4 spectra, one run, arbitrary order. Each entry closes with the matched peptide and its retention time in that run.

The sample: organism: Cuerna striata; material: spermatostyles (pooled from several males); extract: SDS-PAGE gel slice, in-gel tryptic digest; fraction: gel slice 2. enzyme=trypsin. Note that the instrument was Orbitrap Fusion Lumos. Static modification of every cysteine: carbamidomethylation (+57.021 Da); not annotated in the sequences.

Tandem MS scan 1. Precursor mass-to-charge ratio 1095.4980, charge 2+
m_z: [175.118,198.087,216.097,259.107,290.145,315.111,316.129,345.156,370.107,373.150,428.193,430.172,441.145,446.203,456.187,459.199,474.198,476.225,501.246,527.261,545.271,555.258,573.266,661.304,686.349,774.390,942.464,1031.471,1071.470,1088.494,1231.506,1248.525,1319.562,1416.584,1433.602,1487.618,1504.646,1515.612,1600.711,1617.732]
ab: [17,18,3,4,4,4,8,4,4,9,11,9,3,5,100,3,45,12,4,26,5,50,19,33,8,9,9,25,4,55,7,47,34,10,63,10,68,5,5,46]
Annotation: 175.118 [y1 +R]; 290.145 [y2 +D]; 476.225 [y3 +W]; 661.304 [y5 +GQ]; 774.390 [y6 +I]; 1031.471 [y8 +PC]; 1088.494 [y9 +G]; 1248.525 [y10 +C]; 1319.562 [y11 +A]; 1433.602 [y12 +N]; 1504.646 [y13 +A]; 1617.732 [y14 +L]; 259.107 [b2 +[Gln->pyro-Glu]-QF]; 316.129 [b3 +G]; 373.150 [b4 +G]; 474.198 [b5 +T]; 573.266 [b6 +V]; 686.349 [b7 +L]; 942.464 [b10 +ANA]; 459.199 [y3-NH3]; 1071.470 [y9-NH3]; 1231.506 [y10-NH3]; 1487.618 [y13-NH3]; 1600.711 [y14-NH3]; 456.187 [b5-H2O]; 555.258 [b6-H2O]; 345.156 [a4]; 446.203 [a5]; 545.271 [a6]; 198.087 [int. GGT-H2O]; 216.097 [int. GGT]; 315.111 [int. CGP]; 428.193 [int. GPCI]; 430.172 [int. QWD]
Proposed peptide: [Gln->pyro-Glu]-QFGGTVLANACGPCIGQWDR (0.99)
Recorded at 108.3 min

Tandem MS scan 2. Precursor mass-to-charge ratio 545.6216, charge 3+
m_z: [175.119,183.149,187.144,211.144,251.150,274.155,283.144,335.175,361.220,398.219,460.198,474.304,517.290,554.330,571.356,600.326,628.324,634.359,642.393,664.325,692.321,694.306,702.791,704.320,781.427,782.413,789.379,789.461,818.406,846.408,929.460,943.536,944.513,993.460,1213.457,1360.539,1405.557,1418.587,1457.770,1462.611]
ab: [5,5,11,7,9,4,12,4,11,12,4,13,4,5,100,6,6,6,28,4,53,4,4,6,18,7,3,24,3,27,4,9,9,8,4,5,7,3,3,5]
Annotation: 175.119 [y1 +R]; 361.220 [y3 +VS]; 474.304 [y4 +L]; 571.356 [y5 +P]; 642.393 [y6 +A]; 789.461 [y7 +F]; 943.536 [y9 +PG]; 251.150 [b2 +LH]; 398.219 [b3 +F]; 692.321 [b5 +FM[Oxidation]]; 789.379 [b6 +P]; 993.460 [b8 +GF]; 554.330 [y5-NH3]; 1457.770 [y13-CH4SO]; 628.324 [b5-CH4SO]; 664.325 [a5]; 183.149 [int. PL-CO]; 211.144 [int. PL]
Proposed peptide: LHFFM[Oxidation]PGFAPLVSR (0.99)
Recorded at 96.1 min

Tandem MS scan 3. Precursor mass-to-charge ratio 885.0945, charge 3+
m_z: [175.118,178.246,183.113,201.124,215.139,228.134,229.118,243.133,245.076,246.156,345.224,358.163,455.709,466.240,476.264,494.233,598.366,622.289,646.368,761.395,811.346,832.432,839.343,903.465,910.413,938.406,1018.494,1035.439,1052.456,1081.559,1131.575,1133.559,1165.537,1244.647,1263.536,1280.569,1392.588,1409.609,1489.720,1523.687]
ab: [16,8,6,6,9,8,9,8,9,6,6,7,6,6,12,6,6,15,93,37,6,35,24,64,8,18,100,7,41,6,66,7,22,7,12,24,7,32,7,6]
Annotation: 175.118 [y1 +R]; 246.156 [y2 +A]; 345.224 [y3 +V]; 476.264 [y4 +M]; 646.368 [y6 +GI]; 761.395 [y7 +D]; 832.432 [y8 +A]; 903.465 [y9 +A]; 1018.494 [y10 +D]; 1131.575 [y11 +I]; 243.133 [b2 +IE]; 494.233 [b4 +NH]; 622.289 [b5 +Q]; 839.343 [b7 +GC]; 938.406 [b8 +V]; 1052.456 [b9 +N]; 1165.537 [b10 +L]; 1280.569 [b11 +D]; 1409.609 [b12 +E]; 1035.439 [b9-NH3]; 1263.536 [b11-NH3]; 1392.588 [b12-NH3]; 215.139 [a2]; 466.240 [a4]; 811.346 [a7]; 910.413 [a8]; 201.124 [int. LD-CO]; 228.134 [int. NL]; 229.118 [int. LD]; 245.076 [int. DE]; 358.163 [int. LDE]
Proposed peptide: IENHQGCVNLDEIIDAADGIMVAR (0.99)
Recorded at 109.7 min

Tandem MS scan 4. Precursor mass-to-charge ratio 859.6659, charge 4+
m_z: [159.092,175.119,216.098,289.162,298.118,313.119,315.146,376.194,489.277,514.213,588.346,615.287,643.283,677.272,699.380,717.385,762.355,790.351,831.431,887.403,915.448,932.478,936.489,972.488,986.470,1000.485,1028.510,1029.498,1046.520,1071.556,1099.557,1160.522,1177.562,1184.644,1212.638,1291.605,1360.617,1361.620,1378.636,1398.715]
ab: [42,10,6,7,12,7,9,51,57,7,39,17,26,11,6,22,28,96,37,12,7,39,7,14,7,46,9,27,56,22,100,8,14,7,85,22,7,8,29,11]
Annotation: 175.119 [y1 +R]; 289.162 [y2 +N]; 376.194 [y3 +S]; 489.277 [y4 +I]; 588.346 [y5 +V]; 717.385 [y6 +E]; 831.431 [y7 +N]; 932.478 [y8 +T]; 1046.520 [y9 +N]; 1177.562 [y10 +M]; 1291.605 [y11 +N]; 1378.636 [y12 +S]; 643.283 [b5]; 790.351 [b6 +F]; 887.403 [b7 +P]; 1000.485 [b8 +L]; 1099.557 [b9 +V]; 1212.638 [b10 +I]; 1398.715 [b11 +W]; 1029.498 [b18++]; 699.380 [y6-H2O]; 915.448 [y8-NH3]; 1028.510 [y9-H2O]; 1360.617 [y12-H2O]; 1361.620 [y12-NH3]; 615.287 [a5]; 762.355 [a6]; 972.488 [a8]; 1071.556 [a9]; 1184.644 [a10]; 216.098 [int. QS]; 315.146 [int. WQ]; 159.092 [imm W]
Proposed peptide: LYNDHFPLVIWQTGSGTQSNMNTNEVISNR (0.99)
Recorded at 96.9 min